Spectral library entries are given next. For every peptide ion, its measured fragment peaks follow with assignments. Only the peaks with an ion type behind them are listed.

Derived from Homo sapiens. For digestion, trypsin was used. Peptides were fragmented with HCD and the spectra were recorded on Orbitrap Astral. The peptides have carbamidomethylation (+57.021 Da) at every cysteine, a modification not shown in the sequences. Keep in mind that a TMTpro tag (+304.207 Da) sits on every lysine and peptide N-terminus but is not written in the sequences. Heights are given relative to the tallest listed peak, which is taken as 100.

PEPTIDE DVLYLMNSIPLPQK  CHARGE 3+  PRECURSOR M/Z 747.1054
<peaks>
136.075=47 = Y immonium
174.086=3 = NS-28 internal
183.148=15 = IP-28 internal
184.071=12 = NS-18 internal
202.082=9 = NS internal
211.143=7 = IP internal
217.137=7 = LM-28 internal
226.118=4 = PQ internal
245.132=6 = LM internal
246.090=6 = MN internal
305.213=6 = cleaved tag
338.718=47 = y(3)^2
420.239=8 = b(1)
443.785=16 = y(5)^2
451.319=50 = y(1)
519.311=32 = b(2)
562.353=5 = y(2)-17
579.378=9 = y(2)
604.392=6 = a(3)
632.392=93 = b(3)
676.429=96 = y(3)
767.465=6 = a(4)
789.521=6 = y(4)
795.456=100 = b(4)
869.548=8 = y(5)-17
880.547=4 = a(5)
886.565=52 = y(5)
908.541=53 = b(5)
1011.589=3 = a(6)
1039.575=5 = b(6)
1222.648=10 = b(8)-18
1223.630=7 = b(8)-17
1335.729=5 = b(9)-18
1353.738=4 = b(9)
</peaks>
Estimated probability: 0.99

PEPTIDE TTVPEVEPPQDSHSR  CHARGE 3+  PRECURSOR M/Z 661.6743
<peaks>
110.071=2 = H immonium
175.119=6 = y(1)
195.112=2 = PP internal
199.107=13 = PE-28 internal
201.122=4 = TV internal
209.091=1 = PE-18 internal
225.098=3 = SH internal
226.118=3 = PQ internal
227.102=52 = PE internal
229.118=3 = EV internal
262.150=6 = y(2)
298.176=4 = TVP internal
305.213=3 = cleaved tag
323.170=1 = PPQ internal
326.170=14 = VPE internal
341.144=2 = PQD internal
356.161=3 = y(6)-18^2
356.655=4 = y(6)-17^2
358.161=2 = EVE internal
399.209=3 = y(3)
404.685=3 = y(7)-18^2
405.180=2 = y(7)-17^2
406.264=10 = b(1)
413.693=41 = y(7)^2
427.217=3 = TVPE internal
438.197=5 = PPQD internal
453.212=3 = y(8)-18^2
453.705=2 = y(8)-17^2
455.214=10 = PEVE internal
462.219=68 = y(8)^2
468.233=2 = y(4)-18
469.214=2 = y(4)-17
479.314=3 = a(2)
486.241=31 = y(4)
489.299=14 = b(2)-18
507.309=40 = b(2)
517.739=4 = y(9)-18^2
565.234=1 = PQDSH internal
578.382=21 = a(3)
583.255=2 = y(5)-18
584.243=1 = y(5)-17
588.367=14 = b(3)-18
601.267=11 = y(5)
606.378=100 = b(3)
711.312=2 = y(6)-18
712.298=2 = y(6)-17
729.325=12 = y(6)
804.477=4 = a(5)
808.371=3 = y(7)-18
809.353=2 = y(7)-17
826.379=48 = y(7)
832.474=46 = b(5)
903.548=2 = a(6)
905.420=9 = y(8)-18
906.402=11 = y(8)-17
923.432=90 = y(8)
931.543=7 = b(6)
1034.460=5 = y(9)-18
1052.471=10 = y(9)
1060.589=8 = b(7)
1151.548=6 = y(10)
1262.579=2 = y(11)-18
1280.592=2 = y(11)
1377.643=2 = y(12)
</peaks>
Estimated probability: 0.99

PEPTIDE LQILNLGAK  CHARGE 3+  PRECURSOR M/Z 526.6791
<peaks>
305.214=16 = cleaved tag
390.309=6 = a(1)
418.298=21 = b(1)
451.319=51 = y(1)
518.369=4 = a(2)
522.359=20 = y(2)
546.357=85 = b(2)
562.349=12 = y(3)-17
579.380=100 = y(3)
659.438=97 = b(3)
675.438=14 = y(4)-17
692.458=9 = y(4)
772.521=44 = b(4)
806.508=4 = y(5)
919.581=7 = y(6)
</peaks>
Estimated probability: 0.99